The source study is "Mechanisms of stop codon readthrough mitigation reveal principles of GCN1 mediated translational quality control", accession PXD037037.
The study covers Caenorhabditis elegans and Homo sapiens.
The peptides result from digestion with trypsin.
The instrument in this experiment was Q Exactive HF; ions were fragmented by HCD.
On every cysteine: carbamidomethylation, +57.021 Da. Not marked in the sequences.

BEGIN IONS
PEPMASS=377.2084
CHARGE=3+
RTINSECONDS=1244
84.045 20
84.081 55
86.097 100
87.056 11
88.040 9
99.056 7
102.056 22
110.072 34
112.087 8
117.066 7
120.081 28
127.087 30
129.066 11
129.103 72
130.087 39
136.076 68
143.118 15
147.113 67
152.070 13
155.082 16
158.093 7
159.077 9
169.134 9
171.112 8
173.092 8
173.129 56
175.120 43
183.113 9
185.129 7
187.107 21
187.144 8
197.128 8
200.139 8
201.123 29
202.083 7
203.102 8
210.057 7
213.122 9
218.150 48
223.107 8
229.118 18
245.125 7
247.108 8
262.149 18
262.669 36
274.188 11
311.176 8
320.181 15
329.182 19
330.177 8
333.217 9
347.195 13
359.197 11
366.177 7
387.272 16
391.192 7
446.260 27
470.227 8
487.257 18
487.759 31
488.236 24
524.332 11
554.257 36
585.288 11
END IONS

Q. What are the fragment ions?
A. 147.113 [y(1)], 218.150 [y(2)], 347.195 [y(3)], 446.260 [y(4)], 359.197 [b(3)], 488.236 [b(4)], 585.288 [b(5)], 129.103 [y(1)-H2O], 130.087 [y(1)-NH3], 200.139 [y(2)-H2O], 201.123 [y(2)-NH3], 329.182 [y(3)-H2O], 213.122 [b(2)-NH3], 470.227 [b(4)-H2O], 84.045 [immonium E-H2O], 84.081 [immonium K-NH3], 102.056 [immonium E]

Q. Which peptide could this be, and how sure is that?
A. KTEEPVVEAK
Certainty: 0.99

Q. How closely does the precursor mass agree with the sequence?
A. Since the calculated m/z is 377.2082, the error works out to +0.6 ppm.

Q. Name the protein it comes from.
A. AT hook Transcription Factor family (attf-2, O17406, Caenorhabditis elegans), residues 54 to 63.